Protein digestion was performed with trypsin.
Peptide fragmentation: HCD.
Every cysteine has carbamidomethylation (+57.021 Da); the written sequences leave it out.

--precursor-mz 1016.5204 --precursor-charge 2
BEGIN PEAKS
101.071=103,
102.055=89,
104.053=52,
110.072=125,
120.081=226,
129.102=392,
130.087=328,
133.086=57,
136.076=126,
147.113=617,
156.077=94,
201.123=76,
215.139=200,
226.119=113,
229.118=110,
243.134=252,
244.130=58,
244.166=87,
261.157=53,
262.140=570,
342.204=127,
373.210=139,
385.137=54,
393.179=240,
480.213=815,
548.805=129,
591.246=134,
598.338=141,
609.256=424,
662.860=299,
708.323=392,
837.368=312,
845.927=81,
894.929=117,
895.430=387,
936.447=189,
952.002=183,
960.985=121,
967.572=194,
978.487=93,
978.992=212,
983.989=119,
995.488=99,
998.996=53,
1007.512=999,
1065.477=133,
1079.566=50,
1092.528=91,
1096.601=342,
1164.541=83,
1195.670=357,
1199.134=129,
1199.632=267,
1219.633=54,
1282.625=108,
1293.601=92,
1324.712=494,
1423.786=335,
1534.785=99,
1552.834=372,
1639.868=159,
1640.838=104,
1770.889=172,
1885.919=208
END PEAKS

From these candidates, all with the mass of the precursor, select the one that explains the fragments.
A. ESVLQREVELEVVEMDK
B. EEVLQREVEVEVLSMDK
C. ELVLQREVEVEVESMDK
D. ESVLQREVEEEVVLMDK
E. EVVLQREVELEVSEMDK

Option: C; peptide: ELVLQREVEVEVESMDK. Matches among the b and y ions: 7 for A, 9 for B, 27 for C, 7 for D and 16 for E.

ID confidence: 99%
Peak labels: 147.113 (y1), 262.140 (y2), 393.179 (y3), 480.213 (y4), 609.256 (y5), 708.323 (y6), 837.368 (y7), 936.447 (y8), 1065.477 (y9), 1164.541 (y10), 1293.601 (y11), 845.927 (y14^2+), 952.002 (y16^2+), 243.134 (b2), 342.204 (b3), 967.572 (b8), 1096.601 (b9), 548.805 (b9^2+), 1195.670 (b10), 598.338 (b10^2+), 1324.712 (b11), 662.860 (b11^2+), 1423.786 (b12), 1552.834 (b13), 1639.868 (b14), 1770.889 (b15), 1885.919 (b16), 129.102 (y1-H2O), 130.087 (y1-NH3), 244.130 (y2-H2O), 591.246 (y5-H2O), 1079.566 (b9-NH3), 102.055 (a1), 215.139 (a2), 1007.512 (parent-H2O^2+), 201.123 (EV-CO internal), 229.118 (EV internal), 101.071 (imm Q), 104.053 (imm M)